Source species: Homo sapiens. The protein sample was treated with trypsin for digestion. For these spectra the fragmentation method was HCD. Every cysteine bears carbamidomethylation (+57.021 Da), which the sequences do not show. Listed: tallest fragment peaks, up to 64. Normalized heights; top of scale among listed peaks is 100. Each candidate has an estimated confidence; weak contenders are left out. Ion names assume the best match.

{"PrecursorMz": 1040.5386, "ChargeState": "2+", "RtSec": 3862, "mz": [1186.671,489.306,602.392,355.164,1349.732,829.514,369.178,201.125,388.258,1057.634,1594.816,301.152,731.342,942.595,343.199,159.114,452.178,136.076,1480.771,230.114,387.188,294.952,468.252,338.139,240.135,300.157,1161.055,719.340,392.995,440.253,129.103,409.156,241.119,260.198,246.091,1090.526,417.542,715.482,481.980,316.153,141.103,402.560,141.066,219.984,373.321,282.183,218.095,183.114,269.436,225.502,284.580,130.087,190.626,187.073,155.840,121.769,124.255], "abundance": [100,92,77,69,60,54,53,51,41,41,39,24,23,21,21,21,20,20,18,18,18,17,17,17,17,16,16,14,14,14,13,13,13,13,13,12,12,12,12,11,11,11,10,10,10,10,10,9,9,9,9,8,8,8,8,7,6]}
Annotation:
- y2 +LK, 260.198
- y4 +GA, 388.258
- y5 +T, 489.306
- y6 +I, 602.392
- y7 +I, 715.482
- y8 +N, 829.514
- y9 +I, 942.595
- y10 +D, 1057.634
- y11 +E, 1186.671
- y12 +Y, 1349.732
- y13 +M, 1480.771
- y14 +N, 1594.816
- b2 +AD, 187.073
- b3 +I, 300.157
- b4 +S, 387.188
- b7 +VNM, 731.342
- y1-H2O, 129.103
- y1-NH3, 130.087
- b4-H2O, 369.178
- b5-H2O, 468.252
- int. IS-H2O, 183.114
- int. IS, 201.125
- int. NM-CO, 218.095
- int. TGA, 230.114
- int. NM, 246.091
- int. SVN, 301.152
- int. DIS, 316.153
- int. ITGA, 343.199
- int. NMY, 409.156
- imm(Y), 136.076
Ranking: {"ADISVNMYEDINIITGALK": 0.99}
Mods: none
Theoretical neutral mass: 2079.0558 Da
Matched intensity: 70%
From protein: N-chimaerin (CHN1, P15882)
Residues: 326-344
Taxon: Homo sapiens
Precursor neutral mass: 2079.063 Da
Stretches of unproven order: A1-D2, G16-A17, L18-K19